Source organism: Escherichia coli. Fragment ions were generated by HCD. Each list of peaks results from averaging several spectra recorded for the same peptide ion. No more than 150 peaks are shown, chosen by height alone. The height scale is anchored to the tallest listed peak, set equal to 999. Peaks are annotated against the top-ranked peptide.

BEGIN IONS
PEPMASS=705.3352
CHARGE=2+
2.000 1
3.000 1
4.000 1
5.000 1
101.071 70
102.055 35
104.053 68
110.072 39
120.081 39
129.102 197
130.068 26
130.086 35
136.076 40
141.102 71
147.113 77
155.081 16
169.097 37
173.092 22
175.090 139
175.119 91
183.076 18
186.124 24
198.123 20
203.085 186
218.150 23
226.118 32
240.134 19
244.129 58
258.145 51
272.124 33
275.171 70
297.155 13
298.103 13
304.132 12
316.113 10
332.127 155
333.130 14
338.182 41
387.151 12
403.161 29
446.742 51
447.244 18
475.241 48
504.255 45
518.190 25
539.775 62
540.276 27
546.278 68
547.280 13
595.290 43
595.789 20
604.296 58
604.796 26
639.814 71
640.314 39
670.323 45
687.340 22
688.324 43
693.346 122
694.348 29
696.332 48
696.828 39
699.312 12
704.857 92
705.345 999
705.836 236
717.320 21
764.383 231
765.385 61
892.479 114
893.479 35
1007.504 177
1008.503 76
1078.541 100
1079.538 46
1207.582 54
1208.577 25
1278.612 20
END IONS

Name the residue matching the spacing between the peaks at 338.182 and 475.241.
Gap: 137.059 | Match: histidine (H) | Residue mass: 137.059

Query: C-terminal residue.
Arginine, i.e. R.

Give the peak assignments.
y1 = 175.119, y2 = 338.182, y3 = 475.241, y4 = 546.278, y5 = 693.346, y6 = 764.383, y7 = 892.479, y7++ = 446.742, y8 = 1007.504, y8++ = 504.255, y9 = 1078.541, y9++ = 539.775, y10 = 1207.582, y10++ = 604.296, y11 = 1278.612, y11++ = 639.814, b2 = 203.085, b3 = 332.127, b4 = 403.161, b5 = 518.190, b7 = 717.320, y10-H2O++ = 595.290, b7-H2O = 699.312, a2 = 175.090, a3 = 304.132, precursor-H2O++ = 696.332, int(N(deam)K) = 244.129, int(AEA) = 272.124, int(EAN(deam)-H2O) = 298.103, int(EAN(deam)) = 316.113, int(AEAN(deam)) = 387.151, immonium E = 102.055, immonium M = 104.053, immonium H = 110.072, immonium F = 120.081, immonium Y = 136.076, b3 M+1 = 333.130, y7++ M+1 = 447.244, y9++ M+1 = 540.276, y4 M+1 = 547.280, y10-H2O++ M+1 = 595.789, y10++ M+1 = 604.796, y11++ M+1 = 640.314, y5 M+1 = 694.348, precursor-H2O++ M+1 = 696.828, y6 M+1 = 765.385, y7 M+1 = 893.479, y8 M+1 = 1008.503, y9 M+1 = 1079.538, y10 M+1 = 1208.577

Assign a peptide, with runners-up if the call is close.
MAEAN(deam)KAFAHYR
Reliability: confident
Competing matches: n/a

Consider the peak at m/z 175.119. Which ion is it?
m/z 175.119: y1, the last residue (R), charge 1+.

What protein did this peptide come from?
Small ribosomal subunit protein uS7 (rpsG, P02359), residues 144 to 155.

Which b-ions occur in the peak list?
b2, b3, b4, b5 and b7.

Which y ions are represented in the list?
y1, y2, y3, y4, y5, y6, y7, y8, y9, y10 and y11.